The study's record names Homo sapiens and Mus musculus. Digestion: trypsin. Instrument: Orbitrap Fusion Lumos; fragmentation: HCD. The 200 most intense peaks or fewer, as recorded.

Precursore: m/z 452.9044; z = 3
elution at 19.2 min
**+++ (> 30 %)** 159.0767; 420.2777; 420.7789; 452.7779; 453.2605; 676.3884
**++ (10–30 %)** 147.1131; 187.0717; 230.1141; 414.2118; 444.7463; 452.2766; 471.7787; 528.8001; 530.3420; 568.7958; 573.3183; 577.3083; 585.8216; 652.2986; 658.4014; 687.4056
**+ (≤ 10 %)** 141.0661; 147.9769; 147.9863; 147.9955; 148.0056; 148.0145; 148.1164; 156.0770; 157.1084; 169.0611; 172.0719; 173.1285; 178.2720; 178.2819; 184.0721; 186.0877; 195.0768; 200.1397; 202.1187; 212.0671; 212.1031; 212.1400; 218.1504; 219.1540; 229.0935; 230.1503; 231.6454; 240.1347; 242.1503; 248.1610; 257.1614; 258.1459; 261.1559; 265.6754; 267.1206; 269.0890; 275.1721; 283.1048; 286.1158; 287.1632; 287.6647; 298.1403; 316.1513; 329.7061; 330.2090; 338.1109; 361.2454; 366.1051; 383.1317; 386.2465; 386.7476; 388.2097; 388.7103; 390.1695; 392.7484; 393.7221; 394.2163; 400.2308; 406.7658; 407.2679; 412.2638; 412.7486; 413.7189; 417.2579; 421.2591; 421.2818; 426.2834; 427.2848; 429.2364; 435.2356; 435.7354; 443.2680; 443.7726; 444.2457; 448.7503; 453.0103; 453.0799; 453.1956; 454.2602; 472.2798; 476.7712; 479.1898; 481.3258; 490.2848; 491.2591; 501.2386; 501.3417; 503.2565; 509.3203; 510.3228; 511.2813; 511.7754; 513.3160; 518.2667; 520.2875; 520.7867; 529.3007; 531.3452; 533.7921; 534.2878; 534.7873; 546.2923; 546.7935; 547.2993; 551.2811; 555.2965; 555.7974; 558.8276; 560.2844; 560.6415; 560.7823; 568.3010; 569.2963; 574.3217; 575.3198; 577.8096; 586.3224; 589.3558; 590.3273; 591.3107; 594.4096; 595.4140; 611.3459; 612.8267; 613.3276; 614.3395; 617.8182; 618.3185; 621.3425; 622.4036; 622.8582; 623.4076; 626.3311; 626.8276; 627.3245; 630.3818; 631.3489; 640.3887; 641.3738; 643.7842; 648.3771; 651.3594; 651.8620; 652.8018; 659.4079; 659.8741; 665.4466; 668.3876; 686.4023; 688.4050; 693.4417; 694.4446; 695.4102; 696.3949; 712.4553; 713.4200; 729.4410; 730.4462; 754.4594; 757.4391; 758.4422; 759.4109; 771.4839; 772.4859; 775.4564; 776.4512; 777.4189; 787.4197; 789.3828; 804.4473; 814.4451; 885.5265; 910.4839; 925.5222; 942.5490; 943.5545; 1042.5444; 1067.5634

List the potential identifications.
1) DANNGNLQLRNK (prob. 99%)

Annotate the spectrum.
mz,ion
147.1131,y(1)
261.1559,y(2)
417.2579,y(3)
530.3420,y(4)
265.6754,y(4)²⁺
658.4014,y(5)
329.7061,y(5)²⁺
771.4839,y(6)
386.2465,y(6)²⁺
885.5265,y(7)
443.2680,y(7)²⁺
942.5490,y(8)
471.7787,y(8)²⁺
528.8001,y(9)²⁺
585.8216,y(10)²⁺
621.3425,y(11)²⁺
187.0717,b(2)
400.2308,y(3)-NH3
513.3160,y(4)-NH3
257.1614,y(4)-NH3²⁺
641.3738,y(5)-NH3
754.4594,y(6)-NH3
925.5222,y(8)-NH3
520.2875,y(9)-NH3²⁺
577.3083,y(10)-NH3²⁺
612.8267,y(11)-NH3²⁺
169.0611,b(2)-H2O
283.1048,b(3)-H2O
159.0767,a(2)
286.1158,int. NNG
330.2090,y(5)²⁺ isotope
386.7476,y(6)²⁺ isotope
443.7726,y(7)²⁺ isotope
472.2798,y(8)²⁺ isotope
520.7867,y(9)-NH3²⁺ isotope
529.3007,y(9)²⁺ isotope
531.3452,y(4) isotope
577.8096,y(10)-NH3²⁺ isotope
586.3224,y(10)²⁺ isotope
613.3276,y(11)-NH3²⁺ isotope
659.4079,y(5) isotope
772.4859,y(6) isotope
943.5545,y(8) isotope
Probable co-eluting peptide: TQSVEITK, 2+, precursor 453.25. Ions: b(2) 230.1141, y(2) 248.1610, y(3) 361.2454, y(4) 490.2848, y(5) 589.3558, y(6) 676.3884, y(7) 804.4473